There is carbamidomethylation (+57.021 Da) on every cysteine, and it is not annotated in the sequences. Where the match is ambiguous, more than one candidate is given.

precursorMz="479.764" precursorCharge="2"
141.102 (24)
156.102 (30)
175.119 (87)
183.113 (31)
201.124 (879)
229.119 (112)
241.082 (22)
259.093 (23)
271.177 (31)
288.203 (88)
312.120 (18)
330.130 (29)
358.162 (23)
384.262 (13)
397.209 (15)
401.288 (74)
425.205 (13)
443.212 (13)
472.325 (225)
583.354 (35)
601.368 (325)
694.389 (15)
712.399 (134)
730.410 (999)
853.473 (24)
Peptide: DIEEALLR
Estimated confidence: near certain, 99%
Modifications: none
Elemental formula: C41H71N11O15
Monoisotopic mass: 957.5131 Da
Matched intensity: 95%
Bonds covered: 6 of 7
Fragment assignments: 175.119 [y1] | 201.124 [a2] | 229.119 [b2] | 241.082 [EE-H2O internal] | 259.093 [EE internal] | 271.177 [y2-NH3] | 288.203 [y2] | 312.120 [EEA-H2O internal] | 330.130 [EEA internal] | 358.162 [b3] | 384.262 [y3-NH3] | 401.288 [y3] | 443.212 [IEEA internal] | 472.325 [y4] | 583.354 [y5-H2O] | 601.368 [y5] | 712.399 [y6-H2O] | 730.410 [y6]

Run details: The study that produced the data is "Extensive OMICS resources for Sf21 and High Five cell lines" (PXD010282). Organisms in this study: Spodoptera frugiperda and Trichoplusia ni. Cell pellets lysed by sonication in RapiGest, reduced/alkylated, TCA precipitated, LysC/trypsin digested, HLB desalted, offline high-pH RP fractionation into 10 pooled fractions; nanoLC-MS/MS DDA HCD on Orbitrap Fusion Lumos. Sample conditions: strain: High Five; material: cells; extract: tryptic peptides, high pH reversed-phase prefractionated; method: MaxQuant Andromeda peak list, HCD FTMS. The peptides come from proteins digested with trypsin. Note that fragments of known charge are reported as if singly charged.